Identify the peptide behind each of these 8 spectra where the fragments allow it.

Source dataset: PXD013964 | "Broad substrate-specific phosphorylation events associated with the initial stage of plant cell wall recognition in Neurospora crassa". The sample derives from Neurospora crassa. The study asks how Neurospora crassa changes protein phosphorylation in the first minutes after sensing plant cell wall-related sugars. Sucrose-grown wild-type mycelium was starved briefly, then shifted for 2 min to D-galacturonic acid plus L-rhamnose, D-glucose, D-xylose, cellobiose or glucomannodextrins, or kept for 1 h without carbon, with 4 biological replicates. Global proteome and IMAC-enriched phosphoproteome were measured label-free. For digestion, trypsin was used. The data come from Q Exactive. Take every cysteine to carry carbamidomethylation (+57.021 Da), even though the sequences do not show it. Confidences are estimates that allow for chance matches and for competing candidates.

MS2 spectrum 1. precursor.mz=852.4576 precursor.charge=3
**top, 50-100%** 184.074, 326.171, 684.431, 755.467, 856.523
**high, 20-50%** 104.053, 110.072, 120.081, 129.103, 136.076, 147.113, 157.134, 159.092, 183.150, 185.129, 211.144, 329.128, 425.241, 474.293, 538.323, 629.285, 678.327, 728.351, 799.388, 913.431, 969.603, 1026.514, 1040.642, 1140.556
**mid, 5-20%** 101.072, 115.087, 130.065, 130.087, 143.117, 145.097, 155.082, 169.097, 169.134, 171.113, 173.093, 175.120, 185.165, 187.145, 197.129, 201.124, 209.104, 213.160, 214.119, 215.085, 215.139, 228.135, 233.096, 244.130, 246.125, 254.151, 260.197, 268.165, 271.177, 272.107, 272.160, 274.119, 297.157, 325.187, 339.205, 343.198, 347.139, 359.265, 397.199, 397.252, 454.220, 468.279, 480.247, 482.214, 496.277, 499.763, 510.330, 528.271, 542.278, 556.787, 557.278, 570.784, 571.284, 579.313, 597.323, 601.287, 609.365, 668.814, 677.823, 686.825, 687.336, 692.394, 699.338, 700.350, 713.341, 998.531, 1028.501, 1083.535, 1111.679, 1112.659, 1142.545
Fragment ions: y6 at 684.431 | internal PLD at 326.171 | y8 at 856.523 | y7 at 755.467 | imm M at 104.053 | internal PLDV at 425.241 | b9 at 913.431 | b10 at 1026.514 | imm H at 110.072 | b6 at 728.351 | b12 at 1140.556 | y1-H2O at 129.103 | y9 at 969.603 | internal AL-CO at 157.134 | b5 at 629.285 | imm F at 120.081 | y10 at 1040.642 | y1 at 147.113 | b7 at 799.388 | imm W at 159.092 | y4 at 474.293 | internal PL at 211.144 | internal AL at 185.129 | internal PLDVL at 538.323 | internal PL-CO at 183.150 | b14-H2O^2+ isotope at 678.327 | internal MT-H2O at 215.085 | b14-H2O^2+ at 677.823 | b4 at 482.214 | internal TA at 173.093 | y2 at 260.197 | y11 at 1111.679 | y3 at 359.265 | y1-NH3 at 130.087 | b11 at 1083.535 | internal LT-H2O at 197.129 | b12^2+ isotope at 571.284 | b12^2+ at 570.784 | a5 at 601.287 | internal TAA at 244.130 | internal LT at 215.139 | b11^2+ at 542.278 | internal VL-CO at 185.165 | internal VA-CO at 143.117 | b15-H2O^2+ at 713.341 | a4 at 454.220 | b14^2+ at 686.825 | internal VL at 213.160 | internal VAG at 228.135 | internal TA-CO at 145.097 | internal MT at 233.096 | internal TA-H2O at 155.082 | b2 at 274.119 | internal AAA at 214.119 | internal GGMT at 347.139 | internal VA at 171.113 | internal LT-CO at 187.145 | internal AP at 169.097 | a2 at 246.125 | internal AH at 209.104
Matches: {"SWAHFVAGGIGGMTAAALTAPLDVLK via the M+1 peak": "confident"}
Theoretical neutral mass: 2553.3414 Da; Explained intensity: 73%; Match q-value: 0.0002; Source protein: Mitochondrial carrier protein RIM2 (NCU01916, Q7SH90); Location: 58-83; Taxon: Neurospora crassa; Residues whose order the peaks leave open: S1-W2, A3-H4, M13-T14, P21-L22

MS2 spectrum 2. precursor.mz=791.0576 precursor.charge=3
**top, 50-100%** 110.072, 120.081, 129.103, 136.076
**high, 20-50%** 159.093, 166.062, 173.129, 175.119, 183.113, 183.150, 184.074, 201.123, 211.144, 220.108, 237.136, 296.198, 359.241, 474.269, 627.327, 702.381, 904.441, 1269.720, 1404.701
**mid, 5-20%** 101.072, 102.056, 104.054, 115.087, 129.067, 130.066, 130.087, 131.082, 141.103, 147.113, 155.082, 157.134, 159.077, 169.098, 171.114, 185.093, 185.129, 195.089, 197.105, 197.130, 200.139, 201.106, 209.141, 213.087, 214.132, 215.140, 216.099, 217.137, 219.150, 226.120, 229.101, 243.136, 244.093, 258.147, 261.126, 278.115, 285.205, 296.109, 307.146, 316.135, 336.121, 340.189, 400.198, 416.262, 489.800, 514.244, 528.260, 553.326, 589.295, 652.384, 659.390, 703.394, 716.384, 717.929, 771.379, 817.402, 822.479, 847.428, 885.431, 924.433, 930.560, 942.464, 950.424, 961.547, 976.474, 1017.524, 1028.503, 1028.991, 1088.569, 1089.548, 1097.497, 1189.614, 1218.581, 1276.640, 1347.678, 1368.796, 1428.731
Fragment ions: imm H at 110.072 | b2 at 201.123 | a2 at 173.129 | y1 at 175.119 | y3 at 359.241 | y14 at 1404.701 | b2-H2O at 183.113 | b3-H2O at 296.198 | y6 at 702.381 | y8 at 904.441 | y4 at 474.269 | y15^2+ at 771.379 | y7 at 817.402 | y7-H2O^2+ at 400.198 | y17^2+ at 885.431 | internal GGT at 216.099 | y21^2+ at 1028.503 | imm M at 104.054 | y9 at 1017.524 | y12 at 1276.640 | y11 at 1189.614 | y5 at 589.295 | y10 at 1088.569 | y13 at 1347.678
Matches: {"ISIAGGTPMHGASTALSDLDDAIR via the M+2 peak": "probable"}
Theoretical neutral mass: 2368.1693 Da; Explained intensity: 32%; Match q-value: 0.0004; Source protein: C2HC5 finger protein (NCU04855, Q7S389); Location: 213-236; Taxon: Neurospora crassa; Residues whose order the peaks leave open: I1-S2, A4-T7, P8-M9, A22-I23

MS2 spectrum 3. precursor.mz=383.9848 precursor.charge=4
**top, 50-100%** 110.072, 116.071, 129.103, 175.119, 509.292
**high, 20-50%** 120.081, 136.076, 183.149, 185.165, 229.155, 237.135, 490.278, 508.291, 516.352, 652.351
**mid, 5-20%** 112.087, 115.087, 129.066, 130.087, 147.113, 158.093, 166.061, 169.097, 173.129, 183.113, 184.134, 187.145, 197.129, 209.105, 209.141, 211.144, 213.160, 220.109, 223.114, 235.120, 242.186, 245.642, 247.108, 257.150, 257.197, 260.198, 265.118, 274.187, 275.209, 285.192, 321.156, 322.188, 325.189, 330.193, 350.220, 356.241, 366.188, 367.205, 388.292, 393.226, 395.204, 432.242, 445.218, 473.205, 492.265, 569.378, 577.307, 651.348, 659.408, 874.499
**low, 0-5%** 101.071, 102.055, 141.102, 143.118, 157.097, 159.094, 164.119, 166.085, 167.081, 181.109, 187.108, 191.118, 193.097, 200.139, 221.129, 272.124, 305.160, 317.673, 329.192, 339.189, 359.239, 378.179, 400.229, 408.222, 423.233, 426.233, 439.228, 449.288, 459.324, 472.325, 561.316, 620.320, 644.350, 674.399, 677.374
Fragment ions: y1-H2O at 129.103 | imm H at 110.072 | b9^2+ at 509.292 | a2 at 185.165 | y5 at 516.352 | internal IVH at 350.220 | y1 at 147.113 | y2 at 275.209 | internal PLN at 325.189 | y1-NH3 at 130.087 | b2 at 213.160 | y3 at 388.292 | y2-H2O at 257.197 | y6 at 659.408 | internal PLNT at 426.233 | b4 at 449.288 | internal E(me)GA at 272.124 | y4 at 459.324
Matches: {"VIVHPLNTE(me)GALKK": "probable"}
Theoretical neutral mass: 1531.9086 Da; Explained intensity: 34%; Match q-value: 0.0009; Source protein: 60S ribosomal protein L25 (NCU06226, Q7SBS9); Location: 75-88; Taxon: Neurospora crassa; Residues whose order the peaks leave open: V1-I2, V3-H4, P5-T8

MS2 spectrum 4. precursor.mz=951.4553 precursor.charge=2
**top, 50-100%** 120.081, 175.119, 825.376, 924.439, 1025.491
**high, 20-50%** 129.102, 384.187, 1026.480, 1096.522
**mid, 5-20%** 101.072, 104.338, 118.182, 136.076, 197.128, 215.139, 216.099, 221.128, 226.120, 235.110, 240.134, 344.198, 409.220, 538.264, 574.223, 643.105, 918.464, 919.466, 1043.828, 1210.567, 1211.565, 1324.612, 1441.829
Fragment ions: y7 at 825.376 | imm F at 120.081 | y9 at 1025.491 | y1 at 175.119 | y8 at 924.439 | y10 at 1096.522 | b2 at 215.139 | imm Y at 136.076 | b3-H2O at 344.198 | y12 at 1324.612 | y3 at 409.220 | y4 at 538.264 | b2-H2O at 197.128 | y11 isotope at 1211.565 | y11 at 1210.567 | internal SQ at 216.099 | imm Q at 101.072 | internal FS at 235.110
Matches: {"LTFSQNNATVGTEEYAR via the M+1 peak": "confident"}
Theoretical neutral mass: 1899.8963 Da; Explained intensity: 74%; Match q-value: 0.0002; Source protein: Short chain dehydrogenase/reductase (NCU07904, Q7SA13); Location: 214-230; Taxon: Neurospora crassa; Residues whose order the peaks leave open: L1-T2, F3-Q5, G11-E13, Y15-A16

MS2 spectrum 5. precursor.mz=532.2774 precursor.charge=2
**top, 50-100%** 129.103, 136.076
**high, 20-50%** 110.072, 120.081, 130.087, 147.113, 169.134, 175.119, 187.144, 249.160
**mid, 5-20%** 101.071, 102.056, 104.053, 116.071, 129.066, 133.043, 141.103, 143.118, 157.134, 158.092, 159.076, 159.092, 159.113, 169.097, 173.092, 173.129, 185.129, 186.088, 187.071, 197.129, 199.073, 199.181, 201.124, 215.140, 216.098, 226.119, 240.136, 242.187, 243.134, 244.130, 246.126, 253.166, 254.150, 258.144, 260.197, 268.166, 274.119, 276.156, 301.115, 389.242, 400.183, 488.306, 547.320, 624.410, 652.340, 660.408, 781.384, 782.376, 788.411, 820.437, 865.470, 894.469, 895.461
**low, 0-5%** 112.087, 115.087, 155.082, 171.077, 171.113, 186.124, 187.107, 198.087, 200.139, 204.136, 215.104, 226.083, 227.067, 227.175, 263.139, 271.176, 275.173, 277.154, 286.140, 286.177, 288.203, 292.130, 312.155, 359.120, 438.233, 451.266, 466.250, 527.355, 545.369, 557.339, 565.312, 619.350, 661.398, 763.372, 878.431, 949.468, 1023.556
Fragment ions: y1-H2O at 129.103 | y1 at 147.113 | y1-NH3 at 130.087 | imm M at 104.053 | imm E at 102.056 | y2-H2O at 258.144 | y3 at 389.242 | imm Q at 101.071 | b2-NH3 at 169.097 | y2 at 276.156 | b2 at 186.124 | y7 at 878.431
Matches: {"KGSE(me)QMLEK": "unlikely"}

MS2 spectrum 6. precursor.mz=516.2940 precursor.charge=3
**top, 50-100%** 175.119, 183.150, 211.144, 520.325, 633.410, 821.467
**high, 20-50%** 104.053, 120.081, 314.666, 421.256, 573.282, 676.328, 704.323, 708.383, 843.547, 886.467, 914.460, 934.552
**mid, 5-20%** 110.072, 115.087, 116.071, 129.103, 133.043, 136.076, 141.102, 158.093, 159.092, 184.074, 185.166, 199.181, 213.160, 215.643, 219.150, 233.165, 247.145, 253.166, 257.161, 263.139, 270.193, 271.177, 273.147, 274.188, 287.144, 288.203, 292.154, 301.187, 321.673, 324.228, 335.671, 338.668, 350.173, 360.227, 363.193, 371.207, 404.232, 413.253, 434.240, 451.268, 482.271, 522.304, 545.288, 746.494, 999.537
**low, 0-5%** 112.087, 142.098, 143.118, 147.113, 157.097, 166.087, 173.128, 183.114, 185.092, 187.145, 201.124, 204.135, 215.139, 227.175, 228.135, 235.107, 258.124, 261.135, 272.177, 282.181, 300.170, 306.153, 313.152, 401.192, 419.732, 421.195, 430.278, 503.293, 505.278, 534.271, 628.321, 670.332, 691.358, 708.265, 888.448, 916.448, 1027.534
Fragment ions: internal PL-CO at 183.150 | y5 at 633.410 | internal PL at 211.144 | y4 at 520.325 | y1 at 175.119 | y11-H2O^2+ at 708.383 | b5 at 704.323 | imm F at 120.081 | b4 at 573.282 | a5 at 676.328 | y3 at 421.256 | a7 at 886.467 | y7 at 843.547 | b7 at 914.460 | imm M at 104.053 | y2-NH3 at 257.161 | y6 at 746.494 | internal VF-CO at 219.150 | a4 at 545.288 | internal VF at 247.145 | internal PLI at 324.228 | y3-NH3 at 404.232 | internal IV-CO at 185.166 | y1-NH3 at 158.093 | b2-NH3 at 253.166 | y2 at 274.188 | internal IV at 213.160 | b2 at 270.193 | b3 at 413.253 | b4^2+ at 287.144 | internal LI-CO at 199.181 | internal IVF at 360.227 | imm C(cam) at 133.043 | imm R-NH3 at 112.087 | b6^2+ at 401.192 | internal LI at 227.175 | y4-NH3 at 503.293
Matches: {"LRE(me)CMPLIVFVR": "probable"}
Theoretical neutral mass: 1545.8524 Da; Explained intensity: 67%; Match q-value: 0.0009; Source protein: 40S ribosomal protein S4 (NCU02181, Q7SE03); Location: 38-49; Taxon: Neurospora crassa; Residues whose order the peaks leave open: L1-R2

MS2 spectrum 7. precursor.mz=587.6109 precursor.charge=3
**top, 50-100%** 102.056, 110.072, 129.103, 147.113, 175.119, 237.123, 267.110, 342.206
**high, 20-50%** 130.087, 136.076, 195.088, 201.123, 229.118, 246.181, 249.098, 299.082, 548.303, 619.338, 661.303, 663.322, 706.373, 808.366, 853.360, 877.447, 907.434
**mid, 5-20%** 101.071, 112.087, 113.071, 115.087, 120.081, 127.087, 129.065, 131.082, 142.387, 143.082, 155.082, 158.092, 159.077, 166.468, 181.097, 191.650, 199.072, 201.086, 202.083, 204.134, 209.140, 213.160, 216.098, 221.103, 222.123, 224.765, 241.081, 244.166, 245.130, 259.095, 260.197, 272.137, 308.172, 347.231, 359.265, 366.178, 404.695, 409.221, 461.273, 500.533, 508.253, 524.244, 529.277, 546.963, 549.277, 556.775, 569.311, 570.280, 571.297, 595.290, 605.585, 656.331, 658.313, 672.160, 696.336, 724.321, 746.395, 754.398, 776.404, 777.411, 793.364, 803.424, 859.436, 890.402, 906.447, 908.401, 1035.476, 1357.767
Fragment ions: y1-H2O at 129.103 | imm H at 110.072 | imm E at 102.056 | y1 at 147.113 | y5 at 548.303 | b8 at 853.360 | b2 at 195.088 | y7 at 706.373 | y6 at 619.338 | y1-NH3 at 130.087 | b5 at 508.253 | b7 at 724.321 | y8 at 777.411 | a7 at 696.336 | b6 at 595.290 | y2 at 260.197 | b3 at 308.172 | y4 at 461.273 | y9 at 906.447
Matches: {"HGIAESEEEASASSNLK via the M+2 peak": "confident"}
Theoretical neutral mass: 1757.8068 Da; Explained intensity: 34%; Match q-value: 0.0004; Source protein: RanBD1 domain-containing protein (NCU06644, Q1K6W4); Location: 336-352; Taxon: Neurospora crassa; Residues whose order the peaks leave open: H1-G2, A4-E5, S14-N15

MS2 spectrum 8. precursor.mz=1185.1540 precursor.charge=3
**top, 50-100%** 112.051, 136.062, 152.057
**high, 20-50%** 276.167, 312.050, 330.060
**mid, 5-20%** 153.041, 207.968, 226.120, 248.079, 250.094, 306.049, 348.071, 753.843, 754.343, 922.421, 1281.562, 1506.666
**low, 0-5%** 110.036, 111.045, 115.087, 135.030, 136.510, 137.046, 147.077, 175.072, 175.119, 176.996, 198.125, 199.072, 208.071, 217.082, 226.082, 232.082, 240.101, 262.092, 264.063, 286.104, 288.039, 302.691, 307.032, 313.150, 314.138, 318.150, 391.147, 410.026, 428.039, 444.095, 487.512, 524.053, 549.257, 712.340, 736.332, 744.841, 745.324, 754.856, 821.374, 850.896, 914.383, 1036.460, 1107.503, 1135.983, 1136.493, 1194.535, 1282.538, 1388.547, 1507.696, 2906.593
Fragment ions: y2 at 276.167 | y15 at 1506.666 | y9 at 922.421 | y15^2+ isotope at 754.343 | y15^2+ at 753.843 | y13 at 1281.562 | y11 at 1107.503 | y10 at 1036.460 | y8 at 821.374 | y12 at 1194.535 | y15-NH3^2+ at 745.324 | y1 at 175.119 | b4 at 391.147 | y15-H2O^2+ at 744.841 | b2 at 175.072 | y5 at 549.257 | a2 at 147.077
Matches: {"SSTDSEAGAGSEKES(ph)PSEETPQSSANTGSQSADTR via the M+1 peak": "possible", "SSTDSEAGAGSEKESPSEET(ph)PQSSANTGSQSADTR via the M+1 peak": "unlikely", "SSTDS(ph)EAGAGSEKESPSEETPQSSANTGSQSADTR via the M+1 peak": "unlikely", "SSTDSEAGAGS(ph)EKESPSEETPQSSANTGSQSADTR via the M+1 peak": "unlikely"}